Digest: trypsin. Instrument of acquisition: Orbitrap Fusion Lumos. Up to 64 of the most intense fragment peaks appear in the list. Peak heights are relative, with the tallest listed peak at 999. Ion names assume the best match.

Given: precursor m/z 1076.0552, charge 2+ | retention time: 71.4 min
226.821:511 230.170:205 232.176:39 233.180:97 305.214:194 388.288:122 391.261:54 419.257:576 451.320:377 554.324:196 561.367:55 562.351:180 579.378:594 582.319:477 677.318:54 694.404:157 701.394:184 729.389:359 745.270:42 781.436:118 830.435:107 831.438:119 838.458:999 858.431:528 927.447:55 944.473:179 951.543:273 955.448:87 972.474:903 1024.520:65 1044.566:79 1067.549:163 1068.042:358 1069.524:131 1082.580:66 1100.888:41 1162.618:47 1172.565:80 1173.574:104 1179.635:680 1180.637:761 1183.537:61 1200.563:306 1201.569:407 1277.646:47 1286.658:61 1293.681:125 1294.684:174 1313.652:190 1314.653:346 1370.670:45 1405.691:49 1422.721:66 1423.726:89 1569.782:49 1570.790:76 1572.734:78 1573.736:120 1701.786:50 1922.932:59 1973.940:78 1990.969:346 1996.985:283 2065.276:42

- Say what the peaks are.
  838.46 (y5) | 972.47 (b5) | 1180.64 (y8 isotope) | 1179.64 (y8) | 579.38 (y2) | 419.26 (b1) | 858.43 (b4) | 582.32 (b2) | 1201.57 (b7 isotope) | 451.32 (y1) | 729.39 (b3) | 1068.04 (p-NH3^2+ isotope) | 1200.56 (b7) | 951.54 (y6) | 554.32 (a2) | 305.21 (tag ion) | 1313.65 (b8) | 701.39 (a3) | 562.35 (y2-NH3) | 944.47 (a5) | 1294.68 (y9 isotope) | 1067.55 (p-NH3^2+) | 694.40 (y3) | 1069.52 (b6) | 1293.68 (y9) | 1573.74 (b11 isotope) | 781.44 (y4) | 830.44 (a4) | 1173.57 (a7 isotope) | 1423.73 (y10 isotope) | 955.45 (b5-NH3) | 1172.57 (a7) | 1572.73 (b11) | 1570.79 (y11 isotope) | 1082.58 (y7) | 1422.72 (y10) | 1183.54 (b7-NH3) | 561.37 (y2-H2O) | 391.26 (a1) | 1405.69 (y10-NH3) | 1569.78 (y11) | 1162.62 (y8-NH3) | 1370.67 (b9)

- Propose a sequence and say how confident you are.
  [TMTpro]-NYFENPMIGSDQK[TMTpro]
Match confidence: 99%

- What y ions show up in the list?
  y1, y2, y3, y4, y5, y6, y7, y8, y9, y10 and y11.

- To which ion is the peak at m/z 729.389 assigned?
  m/z 729.389, ion b3, the first 3 residues (NYF), charge 1+.

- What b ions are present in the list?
  b1, b2, b3, b4, b5, b6, b7, b8, b9 and b11.